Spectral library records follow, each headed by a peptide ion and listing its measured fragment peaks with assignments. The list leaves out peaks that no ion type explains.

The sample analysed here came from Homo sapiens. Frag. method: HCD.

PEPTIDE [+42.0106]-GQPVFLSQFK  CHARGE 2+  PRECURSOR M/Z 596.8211
#1 120.081: 36 "Imm-F"
#2 129.102: 14 "y1-18"
#3 130.086: 8 "y1-17"
#4 147.113: 6 "y1"
#5 169.133: 74 "internal PV-28"
#6 197.129: 39 "internal PV"
#7 200.103: 10 "a2"
#8 228.098: 13 "b2"
#9 294.183: 13 "y2"
#10 344.199: 9 "internal PVF"
#11 424.215: 11 "b4"
#12 483.282: 29 "y8^2"
#13 509.271: 37 "y4"
#14 622.357: 32 "y5"
#15 769.421: 100 "y6"
#16 868.478: 13 "y7"
#17 965.542: 98 "y8"
P(correct): 99%